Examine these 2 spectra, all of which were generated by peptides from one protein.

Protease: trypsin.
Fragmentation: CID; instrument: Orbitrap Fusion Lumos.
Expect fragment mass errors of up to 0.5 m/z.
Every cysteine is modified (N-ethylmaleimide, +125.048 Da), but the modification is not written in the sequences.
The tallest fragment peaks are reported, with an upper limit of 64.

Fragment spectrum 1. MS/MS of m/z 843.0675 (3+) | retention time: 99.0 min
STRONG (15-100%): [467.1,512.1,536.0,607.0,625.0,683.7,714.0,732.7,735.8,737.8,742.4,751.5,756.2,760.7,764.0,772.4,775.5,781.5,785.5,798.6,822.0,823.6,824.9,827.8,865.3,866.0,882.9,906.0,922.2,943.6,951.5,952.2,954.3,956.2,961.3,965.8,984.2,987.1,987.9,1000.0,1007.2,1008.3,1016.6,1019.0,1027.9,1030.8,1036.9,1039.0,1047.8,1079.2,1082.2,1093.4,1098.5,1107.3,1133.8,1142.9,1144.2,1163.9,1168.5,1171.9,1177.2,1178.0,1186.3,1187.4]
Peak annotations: 512.1 y5+; 952.2 y18++; 1030.8 y20++; 467.1 b3+; 866.0 b15++; 1036.9 b19++; 1093.4 b20++; 1142.9 b21++
Proposed sequence: CHTSAPMWLSGSHPILGDGIVSH
Conf.: 99%
Alternative assignments: n/a

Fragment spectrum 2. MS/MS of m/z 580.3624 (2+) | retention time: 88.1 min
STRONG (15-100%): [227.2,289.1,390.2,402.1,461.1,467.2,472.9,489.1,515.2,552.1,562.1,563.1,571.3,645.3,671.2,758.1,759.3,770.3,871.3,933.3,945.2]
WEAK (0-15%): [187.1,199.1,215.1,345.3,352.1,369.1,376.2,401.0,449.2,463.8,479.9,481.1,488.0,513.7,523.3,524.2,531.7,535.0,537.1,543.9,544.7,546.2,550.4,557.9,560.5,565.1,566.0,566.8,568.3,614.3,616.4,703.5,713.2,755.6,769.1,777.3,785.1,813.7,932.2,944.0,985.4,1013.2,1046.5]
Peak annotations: 289.1 y2+; 402.1 y3+; 515.2 y4+; 614.3 y5+; 671.2 y6+; 770.3 y7+; 933.3 y8+; 467.2 y8++; 1046.5 y9+; 227.2 b2+; 390.2 b3+; 489.1 b4+; 546.2 b5+; 645.3 b6+; 758.1 b7+; 871.3 b8+; 985.4 b9+; 199.1 a2+; 461.1 a4+; 571.3 precursor-H2O++; 759.3 b7+ 13C
Proposed sequence: ILYVGVLLNR
Conf.: 99%
Alternative assignments: n/a

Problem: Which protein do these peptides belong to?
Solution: Pancreatic secretory granule membrane major glycoprotein GP2 (Gp2, Q9D733).

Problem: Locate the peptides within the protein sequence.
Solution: CHTSAPMWLSGSHPILGDGIVSH (107-129), ILYVGVLLNR (373-382).

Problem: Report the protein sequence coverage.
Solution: 33 of 531 residues; coverage 6%.